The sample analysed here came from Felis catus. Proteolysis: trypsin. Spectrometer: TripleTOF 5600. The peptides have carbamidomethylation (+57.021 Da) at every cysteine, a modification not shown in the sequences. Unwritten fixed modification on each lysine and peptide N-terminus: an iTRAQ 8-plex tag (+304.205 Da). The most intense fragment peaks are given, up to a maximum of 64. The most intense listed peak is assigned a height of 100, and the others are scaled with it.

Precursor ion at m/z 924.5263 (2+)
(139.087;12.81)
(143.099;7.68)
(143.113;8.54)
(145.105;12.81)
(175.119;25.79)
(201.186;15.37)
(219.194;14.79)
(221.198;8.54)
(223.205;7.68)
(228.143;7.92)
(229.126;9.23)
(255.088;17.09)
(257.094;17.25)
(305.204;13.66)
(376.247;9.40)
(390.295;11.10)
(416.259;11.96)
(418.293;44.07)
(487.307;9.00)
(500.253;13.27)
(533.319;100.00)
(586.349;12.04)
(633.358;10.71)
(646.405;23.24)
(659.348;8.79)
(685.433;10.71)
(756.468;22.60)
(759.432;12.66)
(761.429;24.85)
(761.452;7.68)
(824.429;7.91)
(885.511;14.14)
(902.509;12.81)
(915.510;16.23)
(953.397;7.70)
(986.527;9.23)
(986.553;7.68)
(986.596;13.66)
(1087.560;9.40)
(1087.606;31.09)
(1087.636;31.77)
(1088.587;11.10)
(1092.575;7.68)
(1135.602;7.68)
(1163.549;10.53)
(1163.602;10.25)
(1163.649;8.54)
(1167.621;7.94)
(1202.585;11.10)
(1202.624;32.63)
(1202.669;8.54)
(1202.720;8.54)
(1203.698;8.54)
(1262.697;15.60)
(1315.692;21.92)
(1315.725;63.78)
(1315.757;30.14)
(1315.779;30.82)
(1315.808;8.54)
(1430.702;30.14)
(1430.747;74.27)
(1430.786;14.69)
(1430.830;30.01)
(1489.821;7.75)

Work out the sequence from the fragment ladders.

Precursor record: m/z 924.5263 | charge 2+ | neutral mass 1847.038 Da.

y series, C-terminal end first, starting from the mass of water plus a proton (19.018):
y1 175.119: +156.101 = R
y(n) 416.259: +241.140 = a gap consistent with L/I + Q
y(n) 685.433: +269.174 = a gap consistent with L/I + R
y(n) 756.468: +71.035 = A
y(n) 885.511: +129.043 = E
y(n) 986.553: +101.042 = T
y(n) 1087.606: +101.053 = T
y(n) 1202.624: +115.018 = D
y(n) 1315.725: +113.101 = L/I
y(n) 1430.747: +115.022 = D
From the final y ion to the whole peptide (MH+): 417.30 = L/I with the terminal +304.21

b series, read from the N-terminus, beginning at a proton (1.007):
b1 418.293: +417.286 = L/I with the terminal +304.21
b2 533.319: +115.026 = D
b3 646.405: +113.086 = L/I
b4 761.429: +115.024 = D
b(n) 1092.575: +331.146 = residues not identified by this step
b(n) 1163.602: +71.027 = A

That gives LDLDTTEA(269.174 Da)(241.140 Da)R; these steps do not settle the rest. L = Leu or Ile.

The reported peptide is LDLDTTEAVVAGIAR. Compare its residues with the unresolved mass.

- VVA: calculated 269.174, observed 269.174
- GIA: calculated 241.143, observed 241.140
The whole peptide comes to 1847.031 Da, against 1847.038 measured.

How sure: 99%
Peak identities: 175.12 y1 +R, 416.26 y4 +GIA, 685.43 y7 +VVA, 756.47 y8 +A, 885.51 y9 +E, 986.55 y10 +T, 1087.61 y11 +T, 1202.62 y12 +D, 1315.73 y13 +L, 1430.75 y14 +D, 418.29 b1 +L, 533.32 b2 +D, 646.41 b3 +L, 761.43 b4 +D, 1092.58 b7 +TTE, 1163.60 b8 +A, 1489.82 b12, 228.14 y2-H2O, 229.13 y2-NH3, 390.30 a1, 915.51 precursor-H2O²⁺